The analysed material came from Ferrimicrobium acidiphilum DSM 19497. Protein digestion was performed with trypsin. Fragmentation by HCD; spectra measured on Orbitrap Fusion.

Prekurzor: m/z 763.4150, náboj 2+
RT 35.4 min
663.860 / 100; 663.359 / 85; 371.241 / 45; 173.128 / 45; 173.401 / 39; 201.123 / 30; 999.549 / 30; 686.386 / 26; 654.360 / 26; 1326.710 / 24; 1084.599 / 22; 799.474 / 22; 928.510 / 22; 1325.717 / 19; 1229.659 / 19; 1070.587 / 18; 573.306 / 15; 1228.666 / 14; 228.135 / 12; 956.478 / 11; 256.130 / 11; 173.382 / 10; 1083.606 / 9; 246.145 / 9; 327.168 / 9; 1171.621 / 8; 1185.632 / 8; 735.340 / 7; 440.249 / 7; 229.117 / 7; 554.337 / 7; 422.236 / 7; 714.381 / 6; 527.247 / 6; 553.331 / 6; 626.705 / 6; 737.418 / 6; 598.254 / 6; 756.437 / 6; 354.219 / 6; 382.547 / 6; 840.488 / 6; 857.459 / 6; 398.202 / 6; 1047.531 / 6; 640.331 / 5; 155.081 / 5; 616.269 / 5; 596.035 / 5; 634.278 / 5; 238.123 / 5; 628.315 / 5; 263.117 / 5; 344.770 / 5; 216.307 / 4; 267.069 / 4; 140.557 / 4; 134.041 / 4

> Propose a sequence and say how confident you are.
SLPGTAAEILSDPVR
Est. probability: 0.99

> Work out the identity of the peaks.
663.860 (y13^2 13C), 663.359 (y13^2), 371.241 (y3), 173.128 (a2), 201.123 (b2), 999.549 (y9), 686.386 (y6), 654.360 (y13-H2O^2), 1326.710 (y13 13C), 799.474 (y7), 928.510 (y8), 1325.717 (y13), 1229.659 (y12 13C), 1070.587 (y10), 573.306 (y5), 1228.666 (y12), 256.130 (int PGT), 327.168 (int PGTA), 1171.621 (y11), 527.247 (int PGTAAE), 354.219 (y3-NH3), 398.202 (int PGTAA), 155.081 (int PG)

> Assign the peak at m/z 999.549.
The identity of the m/z 999.549 peak is y9: the last 9 residues (AEILSDPVR), charge 1+.

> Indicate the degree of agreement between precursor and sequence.
Against the calculated m/z of 763.4147, the error is +0.4 ppm.

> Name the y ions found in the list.
y3, y5, y6, y7, y8, y9, y10, y11, y12 and y13.